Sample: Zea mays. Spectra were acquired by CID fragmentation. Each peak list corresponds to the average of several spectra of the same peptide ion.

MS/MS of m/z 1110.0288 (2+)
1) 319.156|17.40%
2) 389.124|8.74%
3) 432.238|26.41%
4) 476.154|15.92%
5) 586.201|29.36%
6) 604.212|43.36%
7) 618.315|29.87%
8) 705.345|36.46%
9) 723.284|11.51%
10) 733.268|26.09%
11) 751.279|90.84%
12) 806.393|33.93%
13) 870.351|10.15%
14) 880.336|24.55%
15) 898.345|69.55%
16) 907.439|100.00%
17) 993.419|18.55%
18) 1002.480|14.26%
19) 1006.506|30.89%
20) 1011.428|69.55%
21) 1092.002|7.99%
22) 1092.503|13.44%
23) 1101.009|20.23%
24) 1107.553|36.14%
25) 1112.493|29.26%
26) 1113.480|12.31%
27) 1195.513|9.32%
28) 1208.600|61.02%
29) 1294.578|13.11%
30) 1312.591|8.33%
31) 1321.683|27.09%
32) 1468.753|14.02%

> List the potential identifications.
  DTN[Deamidated]GSQFFITTVTTSWLDGK [99%]

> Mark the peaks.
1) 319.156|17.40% [y3]
2) 389.124|8.74% [b4]
3) 432.238|26.41% [y4]
4) 476.154|15.92% [b5]
5) 586.201|29.36% [b6-H2O]
6) 604.212|43.36% [b6]
7) 618.315|29.87% [y5]
8) 705.345|36.46% [y6]
9) 723.284|11.51% [a7]
10) 733.268|26.09% [b7-H2O]
11) 751.279|90.84% [b7]
12) 806.393|33.93% [y7]
13) 870.351|10.15% [a8]
14) 880.336|24.55% [b8-H2O]
15) 898.345|69.55% [b8]
16) 907.439|100.00% [y8]
17) 993.419|18.55% [b9-H2O]
18) 1002.480|14.26% [?]
19) 1006.506|30.89% [y9]
20) 1011.428|69.55% [b9]
21) 1092.002|7.99% [?]
22) 1092.503|13.44% [?]
23) 1101.009|20.23% [precursor-H2O++]
24) 1107.553|36.14% [y10]
25) 1112.493|29.26% [?]
26) 1113.480|12.31% [?]
27) 1195.513|9.32% [b11-H2O]
28) 1208.600|61.02% [y11]
29) 1294.578|13.11% [b12-H2O]
30) 1312.591|8.33% [b12]
31) 1321.683|27.09% [y12]
32) 1468.753|14.02% [y13]

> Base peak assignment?
The ion y8 accounts for m/z 907.439: the last 8 residues (TTSWLDGK), charge 1+.

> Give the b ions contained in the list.
b4, b5, b6, b7, b8, b9 and b12.